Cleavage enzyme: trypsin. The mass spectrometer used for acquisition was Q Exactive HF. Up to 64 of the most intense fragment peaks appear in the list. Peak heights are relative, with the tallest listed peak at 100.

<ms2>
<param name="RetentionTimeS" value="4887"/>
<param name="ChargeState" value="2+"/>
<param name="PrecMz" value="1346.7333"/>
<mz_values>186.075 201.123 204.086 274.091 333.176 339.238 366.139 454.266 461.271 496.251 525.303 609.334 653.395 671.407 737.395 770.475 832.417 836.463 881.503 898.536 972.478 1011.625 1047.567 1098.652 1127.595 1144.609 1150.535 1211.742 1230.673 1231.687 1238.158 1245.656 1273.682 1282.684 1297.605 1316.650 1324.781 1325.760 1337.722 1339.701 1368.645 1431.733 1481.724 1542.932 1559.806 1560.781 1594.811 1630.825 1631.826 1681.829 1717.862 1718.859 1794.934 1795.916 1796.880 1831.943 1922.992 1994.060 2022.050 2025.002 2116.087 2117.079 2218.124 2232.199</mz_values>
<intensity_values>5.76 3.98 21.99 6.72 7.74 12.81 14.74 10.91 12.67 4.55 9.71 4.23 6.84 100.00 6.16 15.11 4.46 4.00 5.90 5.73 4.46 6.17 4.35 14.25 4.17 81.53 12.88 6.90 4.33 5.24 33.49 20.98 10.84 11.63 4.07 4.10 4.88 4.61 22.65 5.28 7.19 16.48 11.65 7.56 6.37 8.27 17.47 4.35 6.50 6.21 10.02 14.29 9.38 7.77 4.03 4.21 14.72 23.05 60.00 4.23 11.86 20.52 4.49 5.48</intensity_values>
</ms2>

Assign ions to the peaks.
333.176 (y3+), 461.271 (y4+), 671.407 (y6+), 770.475 (y7+), 898.536 (y8+), 1011.625 (y9+), 1098.652 (y10+), 1211.742 (y11+), 1542.932 (y14+), 1150.535 (b10+), 1297.605 (b11+), 1368.645 (b12+), 1481.724 (b13+), 1594.811 (b14+), 1681.829 (b15+), 1794.934 (b16+), 1922.992 (b17+), 2022.050 (b18+), 2232.199 (b20+), 1238.158 (b22++), 1273.682 (b23++), 201.123 (y2-NH3+), 653.395 (y6-H2O+), 881.503 (y8-NH3+), 1230.673 (y22-H2O++), 832.417 (b15-H2O++), 1994.060 (a18+), 1337.722 (precursor-H2O++), 339.238 (PLK internal), 454.266 (PLKD internal), 525.303 (PLKDA internal)

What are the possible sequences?
VDFTLSSERDFALLSLQVPLKDAK - 0.99
Probably co-isolated: FTQVTPTSLSAQWTPPNVQLTGYR [z=2] - 496.251 (y4+), 609.334 (y5+), 737.395 (y6+), 836.463 (y7+), 1144.609 (y10+), 1245.656 (y11+), 1431.733 (y12+), 1559.806 (y13+), 1630.825 (y14+), 1717.862 (y15+), 2116.087 (y19+)